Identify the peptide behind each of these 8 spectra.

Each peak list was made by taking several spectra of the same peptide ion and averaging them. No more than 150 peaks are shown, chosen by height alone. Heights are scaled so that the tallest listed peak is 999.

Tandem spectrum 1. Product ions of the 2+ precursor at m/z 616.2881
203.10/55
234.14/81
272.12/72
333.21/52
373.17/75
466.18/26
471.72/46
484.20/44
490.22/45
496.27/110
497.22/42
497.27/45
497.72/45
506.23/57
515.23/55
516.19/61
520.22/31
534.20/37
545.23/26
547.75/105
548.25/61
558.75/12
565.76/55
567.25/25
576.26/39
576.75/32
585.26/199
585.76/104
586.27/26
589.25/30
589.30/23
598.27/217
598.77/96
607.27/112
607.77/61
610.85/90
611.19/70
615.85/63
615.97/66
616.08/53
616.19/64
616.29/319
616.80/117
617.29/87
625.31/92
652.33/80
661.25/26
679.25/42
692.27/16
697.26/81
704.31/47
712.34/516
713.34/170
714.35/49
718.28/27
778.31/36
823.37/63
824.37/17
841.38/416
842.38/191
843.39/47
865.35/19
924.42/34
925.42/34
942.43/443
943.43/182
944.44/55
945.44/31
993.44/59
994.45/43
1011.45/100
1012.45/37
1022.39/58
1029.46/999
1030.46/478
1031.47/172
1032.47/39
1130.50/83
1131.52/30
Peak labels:
b2	203.10
y2	234.14
b3-H2O	272.12
y3	333.21
b4-H2O	373.17
y8++	471.72
y4	496.27
y4 isotope	497.27
y9-H2O++	506.23
y9++	515.23
b5	520.22
y10++	565.76
parent-H2O++	607.27
parent-H2O++ isotope	607.77
y5	625.31
y6	712.34
y6 isotope	713.34
y6 2nd isotope	714.35
b7-H2O	718.28
y7-H2O	823.37
y7-H2O isotope	824.37
y7	841.38
y7 isotope	842.38
y7 2nd isotope	843.39
y8-H2O	924.42
y8-H2O isotope	925.42
y8	942.43
y8 isotope	943.43
y8 2nd isotope	944.44
y8 3rd isotope	945.44
y9-H2O	1011.45
y9-H2O isotope	1012.45
y9	1029.46
y9 isotope	1030.46
y9 2nd isotope	1031.47
y9 3rd isotope	1032.47
y10	1130.50
y10 isotope	1131.52
Putative IDs:
  TTSTESEYVSK	0.99

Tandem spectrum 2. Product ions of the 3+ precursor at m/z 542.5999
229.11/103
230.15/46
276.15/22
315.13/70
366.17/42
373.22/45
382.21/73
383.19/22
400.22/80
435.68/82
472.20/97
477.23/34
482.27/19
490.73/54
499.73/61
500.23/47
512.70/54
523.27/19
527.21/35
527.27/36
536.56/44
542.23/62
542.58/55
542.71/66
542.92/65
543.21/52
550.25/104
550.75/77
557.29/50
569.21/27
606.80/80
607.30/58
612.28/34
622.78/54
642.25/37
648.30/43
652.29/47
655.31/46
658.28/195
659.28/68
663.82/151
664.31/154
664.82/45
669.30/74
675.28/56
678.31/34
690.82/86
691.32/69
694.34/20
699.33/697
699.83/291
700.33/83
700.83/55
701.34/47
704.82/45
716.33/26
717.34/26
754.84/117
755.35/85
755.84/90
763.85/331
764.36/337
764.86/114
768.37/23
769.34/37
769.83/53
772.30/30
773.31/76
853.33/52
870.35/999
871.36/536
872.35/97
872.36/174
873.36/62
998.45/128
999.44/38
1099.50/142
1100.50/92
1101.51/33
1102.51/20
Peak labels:
b2	229.11
int. TK	230.15
int. EAN	315.13
int. ANIT	400.22
y6++	435.68
y3	472.20
y7-H2O++	490.73
y7++	499.73
y7++ isotope	500.23
b5	527.27
y8++	550.25
y8++ isotope	550.75
y9++	606.80
y9++ isotope	607.30
y10-NH3++	655.31
y4	658.28
y4 isotope	659.28
y10++	663.82
y10++ isotope	664.31
y10++ 2nd isotope	664.82
y11-NH3++	690.82
y11-NH3++ isotope	691.32
y11++	699.33
y11++ isotope	699.83
y11++ 2nd isotope	700.33
y11++ 3rd isotope	700.83
b12-H2O++	717.34
y12-H2O++	754.84
y12-H2O++ isotope	755.35
y12-H2O++ 2nd isotope	755.84
y12++	763.85
y12++ isotope	764.36
y12++ 2nd isotope	764.86
y5	773.31
y6-NH3	853.33
y6	870.35
y6 isotope	871.36
y6 2nd isotope	872.36
y6 3rd isotope	873.36
y7	998.45
y7 isotope	999.44
y8	1099.50
y8 isotope	1100.50
y8 2nd isotope	1101.51
y8 3rd isotope	1102.51
Putative IDs:
  VEANITKPDWHC[Carbamidomethyl]R	0.99

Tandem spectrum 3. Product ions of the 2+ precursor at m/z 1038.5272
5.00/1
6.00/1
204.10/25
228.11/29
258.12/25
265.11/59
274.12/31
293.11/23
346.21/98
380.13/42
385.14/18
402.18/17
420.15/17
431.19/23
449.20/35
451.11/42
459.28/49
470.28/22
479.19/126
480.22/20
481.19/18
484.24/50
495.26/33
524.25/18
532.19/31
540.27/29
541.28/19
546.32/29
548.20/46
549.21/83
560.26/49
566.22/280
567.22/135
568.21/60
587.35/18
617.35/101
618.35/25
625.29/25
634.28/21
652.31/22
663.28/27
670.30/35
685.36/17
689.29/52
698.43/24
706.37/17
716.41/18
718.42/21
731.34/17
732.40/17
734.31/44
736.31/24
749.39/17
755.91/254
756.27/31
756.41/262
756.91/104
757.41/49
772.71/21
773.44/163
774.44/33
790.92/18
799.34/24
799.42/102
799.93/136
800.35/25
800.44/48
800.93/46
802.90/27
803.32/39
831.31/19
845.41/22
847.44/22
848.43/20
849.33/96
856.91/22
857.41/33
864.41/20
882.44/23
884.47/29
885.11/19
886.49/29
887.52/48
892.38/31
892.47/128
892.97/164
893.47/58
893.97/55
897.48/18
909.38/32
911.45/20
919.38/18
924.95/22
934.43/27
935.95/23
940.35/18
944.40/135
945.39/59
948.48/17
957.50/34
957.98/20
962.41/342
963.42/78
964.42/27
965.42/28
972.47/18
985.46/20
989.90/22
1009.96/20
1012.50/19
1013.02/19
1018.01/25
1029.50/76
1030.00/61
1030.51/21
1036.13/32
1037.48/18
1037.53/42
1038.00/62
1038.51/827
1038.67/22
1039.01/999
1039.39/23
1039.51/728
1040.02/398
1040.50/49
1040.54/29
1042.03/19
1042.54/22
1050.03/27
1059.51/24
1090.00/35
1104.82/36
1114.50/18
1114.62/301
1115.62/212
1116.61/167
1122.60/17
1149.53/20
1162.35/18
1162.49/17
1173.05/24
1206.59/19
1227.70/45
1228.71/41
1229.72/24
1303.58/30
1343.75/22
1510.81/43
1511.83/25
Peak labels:
a2	265.11
int. WS	274.12
b2	293.11
y4	346.21
y5	459.28
b3	479.19
y6	546.32
b4-H2O	548.20
b4	566.22
b4 isotope	567.22
y7	617.35
y7 isotope	618.35
int. PADLPM	625.29
b5	663.28
y8	716.41
b6	734.31
y16++	755.91
y9-NH3	756.41
y9-NH3 isotope	757.41
y9	773.44
y9 isotope	774.44
y17-NH3++	790.92
y17++	799.42
y17++ isotope	799.93
y17++ 2nd isotope	800.44
y17++ 3rd isotope	800.93
b7-H2O	831.31
b7	849.33
y18++	892.47
y18++ isotope	892.97
y18++ 2nd isotope	893.47
y18++ 3rd isotope	893.97
a8	934.43
b8-H2O	944.40
b8-H2O isotope	945.39
y19-NH3++	948.48
b8	962.41
b8 isotope	963.42
b8 2nd isotope	964.42
b8 3rd isotope	965.42
parent-H2O++	1029.50
parent-H2O++ isotope	1030.00
parent-H2O++ 2nd isotope	1030.51
parent++	1038.51
parent++ isotope	1039.01
parent++ 2nd isotope	1039.51
parent++ 3rd isotope	1040.02
y12	1114.62
y12 isotope	1115.62
y12 2nd isotope	1116.61
y13	1227.70
y13 isotope	1228.71
y13 2nd isotope	1229.72
b11	1303.58
y16	1510.81
y16 isotope	1511.83
Putative IDs:
  YEWSPADLPMLGVASIGAAK	0.99

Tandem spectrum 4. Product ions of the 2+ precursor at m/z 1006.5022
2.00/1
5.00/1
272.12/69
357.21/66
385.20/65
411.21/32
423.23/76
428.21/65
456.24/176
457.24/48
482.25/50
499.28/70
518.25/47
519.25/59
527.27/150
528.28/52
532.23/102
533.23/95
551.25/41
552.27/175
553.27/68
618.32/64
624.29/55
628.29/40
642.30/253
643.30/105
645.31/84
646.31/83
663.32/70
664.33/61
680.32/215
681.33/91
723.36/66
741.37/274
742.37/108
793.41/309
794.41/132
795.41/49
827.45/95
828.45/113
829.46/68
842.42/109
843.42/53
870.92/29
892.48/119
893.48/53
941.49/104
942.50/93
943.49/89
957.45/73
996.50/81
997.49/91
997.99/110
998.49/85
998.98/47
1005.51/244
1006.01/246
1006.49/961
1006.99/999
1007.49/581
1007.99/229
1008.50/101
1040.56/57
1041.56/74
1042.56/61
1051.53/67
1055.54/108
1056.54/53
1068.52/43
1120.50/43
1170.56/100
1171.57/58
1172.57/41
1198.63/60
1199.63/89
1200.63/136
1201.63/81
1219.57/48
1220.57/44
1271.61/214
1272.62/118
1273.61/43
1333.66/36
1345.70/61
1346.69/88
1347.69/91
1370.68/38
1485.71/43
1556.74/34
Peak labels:
b3	272.12
a4	357.21
b4	385.20
y3	423.23
b5	456.24
b5 isotope	457.24
a6	499.28
b6	527.27
b6 isotope	528.28
y4	552.27
y4 isotope	553.27
b7-H2O	624.29
b7	642.30
b7 isotope	643.30
y5	680.32
y5 isotope	681.33
b8-H2O	723.36
b8	741.37
b8 isotope	742.37
y6	793.41
y6 isotope	794.41
y6 2nd isotope	795.41
b9	842.42
b9 isotope	843.42
y15++	870.92
y7	892.48
y7 isotope	893.48
b10	957.45
parent-H2O++	997.49
parent-H2O++ isotope	997.99
parent-H2O++ 2nd isotope	998.49
parent-H2O++ 3rd isotope	998.98
parent++	1006.49
parent++ isotope	1006.99
parent++ 2nd isotope	1007.49
parent++ 3rd isotope	1007.99
y8	1055.54
y8 isotope	1056.54
b11	1120.50
y9	1170.56
y9 isotope	1171.57
y9 2nd isotope	1172.57
b12	1219.57
b12 isotope	1220.57
y10	1271.61
y10 isotope	1272.62
y10 2nd isotope	1273.61
y11	1370.68
y12	1485.71
y13	1556.74
Putative IDs:
  VGDLAADVTDYVLQETFR	0.99

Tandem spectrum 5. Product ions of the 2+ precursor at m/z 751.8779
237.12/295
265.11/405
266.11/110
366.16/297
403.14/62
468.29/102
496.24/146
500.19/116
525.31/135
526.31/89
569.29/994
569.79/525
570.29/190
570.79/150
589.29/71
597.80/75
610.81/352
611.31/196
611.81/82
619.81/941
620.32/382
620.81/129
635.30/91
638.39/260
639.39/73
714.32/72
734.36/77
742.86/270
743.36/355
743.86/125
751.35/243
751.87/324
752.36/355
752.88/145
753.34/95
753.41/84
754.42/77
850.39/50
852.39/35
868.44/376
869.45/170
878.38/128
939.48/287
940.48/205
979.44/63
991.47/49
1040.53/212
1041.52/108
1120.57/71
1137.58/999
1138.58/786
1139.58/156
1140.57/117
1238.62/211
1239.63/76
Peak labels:
a2	237.12
b2	265.11
b3	366.16
int. TADD	403.14
y4	468.29
int. PTADD	500.19
y5	525.31
y5 isotope	526.31
y11++	569.29
y11++ isotope	569.79
y11++ 2nd isotope	570.29
y11++ 3rd isotope	570.79
y12-H2O++	610.81
y12-H2O++ isotope	611.31
y12-H2O++ 2nd isotope	611.81
y12++	619.81
y12++ isotope	620.32
y12++ 2nd isotope	620.81
b6	635.30
y6	638.39
y6 isotope	639.39
parent-H2O++	742.86
parent-NH3++	743.36
parent-NH3++ isotope	743.86
parent++	751.87
parent++ isotope	752.36
y8	868.44
y8 isotope	869.45
y9	939.48
y9 isotope	940.48
y10	1040.53
y10 isotope	1041.52
y11-NH3	1120.57
y11	1137.58
y11 isotope	1138.58
y11 2nd isotope	1139.58
y11 3rd isotope	1140.57
y12	1238.62
y12 isotope	1239.63
Putative IDs:
  TYTPTADDIGHALK	0.99

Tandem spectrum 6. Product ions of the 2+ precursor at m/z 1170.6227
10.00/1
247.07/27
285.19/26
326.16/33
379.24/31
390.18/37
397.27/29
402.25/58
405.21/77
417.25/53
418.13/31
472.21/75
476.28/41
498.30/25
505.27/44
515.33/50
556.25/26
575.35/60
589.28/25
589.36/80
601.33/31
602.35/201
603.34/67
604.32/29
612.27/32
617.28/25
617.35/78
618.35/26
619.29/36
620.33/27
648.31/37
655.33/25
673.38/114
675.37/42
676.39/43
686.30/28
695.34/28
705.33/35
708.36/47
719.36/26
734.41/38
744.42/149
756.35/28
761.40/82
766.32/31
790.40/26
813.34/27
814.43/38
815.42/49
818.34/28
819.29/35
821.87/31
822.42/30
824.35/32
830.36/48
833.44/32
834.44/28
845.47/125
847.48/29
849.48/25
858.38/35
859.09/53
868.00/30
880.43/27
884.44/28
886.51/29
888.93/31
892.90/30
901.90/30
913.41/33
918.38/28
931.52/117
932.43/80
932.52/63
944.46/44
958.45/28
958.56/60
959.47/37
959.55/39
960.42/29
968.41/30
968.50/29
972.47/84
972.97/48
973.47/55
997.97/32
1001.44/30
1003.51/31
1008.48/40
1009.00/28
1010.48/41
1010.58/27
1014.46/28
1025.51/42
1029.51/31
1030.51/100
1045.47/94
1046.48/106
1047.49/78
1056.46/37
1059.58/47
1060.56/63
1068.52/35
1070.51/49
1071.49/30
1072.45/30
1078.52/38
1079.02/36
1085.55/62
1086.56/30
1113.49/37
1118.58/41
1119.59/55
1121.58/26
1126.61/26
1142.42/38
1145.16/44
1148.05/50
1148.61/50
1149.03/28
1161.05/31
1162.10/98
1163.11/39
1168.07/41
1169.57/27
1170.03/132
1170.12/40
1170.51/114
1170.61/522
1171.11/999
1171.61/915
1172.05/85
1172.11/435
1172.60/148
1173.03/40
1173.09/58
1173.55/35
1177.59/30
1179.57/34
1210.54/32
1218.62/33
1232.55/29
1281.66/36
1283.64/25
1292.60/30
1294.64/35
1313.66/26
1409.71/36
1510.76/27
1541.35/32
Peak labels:
b4	397.27
y3	402.25
y4-NH3	498.30
y4	515.33
a6	589.36
y5	602.35
b6	617.35
b6 isotope	618.35
y6	673.38
y12++	705.33
y7	744.42
b8	761.40
y14++	790.40
b9-H2O	814.43
y8	845.47
b10	931.52
b10 isotope	932.52
y9	958.56
y9 isotope	959.55
y18++	972.47
y18++ isotope	972.97
y18++ 2nd isotope	973.47
b11	1059.58
y20++	1085.55
y10	1118.58
y10 isotope	1119.59
parent-NH3++	1162.10
parent++	1170.61
parent++ isotope	1171.11
parent++ 2nd isotope	1171.61
parent++ 3rd isotope	1172.11
y11	1281.66
y12	1409.71
Putative IDs:
  VALLGYGSAVQYC[Carbamidomethyl]LTAASLVQR	0.99

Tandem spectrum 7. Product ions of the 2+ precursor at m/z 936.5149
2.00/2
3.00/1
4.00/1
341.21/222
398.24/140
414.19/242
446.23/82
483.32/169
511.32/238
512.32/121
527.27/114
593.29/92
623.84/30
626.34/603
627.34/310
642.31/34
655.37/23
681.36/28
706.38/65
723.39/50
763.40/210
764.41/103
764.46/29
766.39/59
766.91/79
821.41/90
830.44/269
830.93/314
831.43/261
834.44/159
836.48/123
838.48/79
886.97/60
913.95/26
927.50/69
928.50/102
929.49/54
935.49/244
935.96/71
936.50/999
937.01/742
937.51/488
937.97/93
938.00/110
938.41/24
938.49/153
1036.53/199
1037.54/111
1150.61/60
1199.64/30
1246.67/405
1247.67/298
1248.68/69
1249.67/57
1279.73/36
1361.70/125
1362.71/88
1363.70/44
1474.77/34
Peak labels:
b3	341.21
b4	398.24
int. QGLD	414.19
y4	446.23
a5	483.32
b5	511.32
b5 isotope	512.32
y5	593.29
y12++	623.84
b6	626.34
b6 isotope	627.34
y13++	681.36
y6	706.38
b7	723.39
y7	763.40
y7 isotope	764.41
y15++	766.39
y16++	830.44
y16++ isotope	830.93
y16++ 2nd isotope	831.43
y8	834.44
b8	836.48
y17++	886.97
parent-H2O++	927.50
parent++	936.50
parent++ isotope	937.01
parent++ 2nd isotope	937.51
parent++ 3rd isotope	938.00
y10	1036.53
y10 isotope	1037.54
y12	1246.67
y12 isotope	1247.67
y12 2nd isotope	1248.68
y12 3rd isotope	1249.67
b13	1279.73
y13	1361.70
y13 isotope	1362.71
y13 2nd isotope	1363.70
y14	1474.77
Putative IDs:
  VLQGLDPLTTAGLFAEAR	0.99

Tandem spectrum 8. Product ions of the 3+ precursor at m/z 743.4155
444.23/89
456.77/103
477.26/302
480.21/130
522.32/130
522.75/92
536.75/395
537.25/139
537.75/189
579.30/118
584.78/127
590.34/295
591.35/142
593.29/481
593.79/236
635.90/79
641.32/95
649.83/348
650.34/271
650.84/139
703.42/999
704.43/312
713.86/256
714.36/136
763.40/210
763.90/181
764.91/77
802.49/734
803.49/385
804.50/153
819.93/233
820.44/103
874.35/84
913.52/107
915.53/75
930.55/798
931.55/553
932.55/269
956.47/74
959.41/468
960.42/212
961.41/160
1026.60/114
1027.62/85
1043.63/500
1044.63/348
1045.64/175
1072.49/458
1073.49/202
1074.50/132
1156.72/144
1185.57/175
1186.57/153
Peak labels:
y9-H2O++	456.77
y5	477.26
b9++	480.21
y10++	522.32
b10++	536.75
b10++ isotope	537.25
b11-NH3++	584.78
y6	590.34
y6 isotope	591.35
b11++	593.29
b11++ isotope	593.79
b12-NH3++	641.32
b12++	649.83
b12++ isotope	650.34
b12++ 2nd isotope	650.84
y7	703.42
y7 isotope	704.43
b13++	713.86
b13++ isotope	714.36
b14++	763.40
b14++ isotope	763.90
y8	802.49
y8 isotope	803.49
y8 2nd isotope	804.50
b15++	819.93
b15++ isotope	820.44
y9-NH3	913.52
y9	930.55
y9 isotope	931.55
y9 2nd isotope	932.55
b9	959.41
b9 isotope	960.42
b9 2nd isotope	961.41
y10-NH3	1026.60
y10-NH3 isotope	1027.62
y10	1043.63
y10 isotope	1044.63
y10 2nd isotope	1045.64
b10	1072.49
b10 isotope	1073.49
b10 2nd isotope	1074.50
y11	1156.72
b11	1185.57
b11 isotope	1186.57
Putative IDs:
  VVDKC[Carbamidomethyl]NDGALLLQVILSSGVK	0.90

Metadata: The analysed material came from Zea mays. Dissociation method: CID.